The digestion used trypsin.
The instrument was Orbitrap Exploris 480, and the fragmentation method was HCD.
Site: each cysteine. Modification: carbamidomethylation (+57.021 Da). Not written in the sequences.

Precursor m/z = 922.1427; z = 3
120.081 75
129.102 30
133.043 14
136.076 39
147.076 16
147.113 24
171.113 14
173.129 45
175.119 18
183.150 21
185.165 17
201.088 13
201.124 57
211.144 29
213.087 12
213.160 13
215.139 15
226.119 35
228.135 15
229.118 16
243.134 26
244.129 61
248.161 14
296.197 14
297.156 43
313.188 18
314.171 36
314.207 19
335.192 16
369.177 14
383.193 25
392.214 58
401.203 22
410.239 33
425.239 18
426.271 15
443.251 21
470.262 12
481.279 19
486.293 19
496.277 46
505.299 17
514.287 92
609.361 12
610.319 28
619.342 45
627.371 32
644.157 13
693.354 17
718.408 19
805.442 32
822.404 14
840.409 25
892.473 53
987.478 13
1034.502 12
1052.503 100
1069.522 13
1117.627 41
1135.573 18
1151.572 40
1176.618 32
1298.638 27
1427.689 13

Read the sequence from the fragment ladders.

Precursor m/z = 922.1427, charge = 3+, neutral mass = 2763.406 Da.

y series | from C-terminus | start H2O + H+ (19.018):
y1 147.113: +128.095 = K
y2 248.161: +101.048 = T
y3 335.192: +87.031 = S
y4 392.214: +57.022 = G
y5 505.299: +113.085 = L/I
y6 619.342: +114.043 = N
y7 718.408: +99.066 = V
y8 805.442: +87.034 = S
y9 892.473: +87.031 = S
y10 1052.503: +160.030 = C(+57.02)
y11 1151.572: +99.069 = V
y12 1298.638: +147.066 = F
y13 1427.689: +129.051 = E
Last y ion to whole peptide (MH+): 1336.72 = a gap that this step does not resolve

Reading from the N-terminal end, the b series starts at a proton (1.007):
b2 201.124: +200.117 = a gap, perhaps L/I + S, or T + V
b3 314.207: +113.083 = L/I
b4 443.251: +129.044 = E
b5 514.287: +71.036 = A
b6 627.371: +113.084 = L/I

Across the two ladders, b 627.371 to the complement of y 1427.689: 710.36 = a gap that this step does not resolve

These singly charged ions give only part of the sequence: [200.117 Da]LEAL[710.36 Da]EFVCSSVNLGSTK. L = Leu or Ile.

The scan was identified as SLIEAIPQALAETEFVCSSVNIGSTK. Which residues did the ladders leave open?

200.117 = SL (calculated 200.116)
710.36 = PQALAET (calculated 710.360)
Calculated mass 2763.400 Da; observed 2763.406 Da.

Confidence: 0.99
Matched peaks: y1 at 147.113, y2 at 248.161, y3 at 335.192, y4 at 392.214, y5 at 505.299, y6 at 619.342, y7 at 718.408, y8 at 805.442, y9 at 892.473, y10 at 1052.503, y11 at 1151.572, y12 at 1298.638, y13 at 1427.689, y20(2+) at 1069.522, b2 at 201.124, b3 at 314.207, b4 at 443.251, b5 at 514.287, b6 at 627.371, y1-H2O at 129.102, y10-H2O at 1034.502, b3-H2O at 296.197, b4-H2O at 425.239, b5-H2O at 496.277, b6-H2O at 609.361, a2 at 173.129, a5 at 486.293, internal-IG at 171.113, internal-IP-CO at 183.150, internal-EA at 201.088, internal-IP at 211.144, internal-IE-CO at 215.139, internal-PQ at 226.119, internal-NI at 228.135, internal-IE at 243.134, internal-PQA at 297.156, internal-QAL at 313.188, internal-IEA at 314.171, internal-AIPQ at 410.239, internal-PQALA at 481.279, internal-PQALAE at 610.319, imm F at 120.081, imm C(cam) at 133.043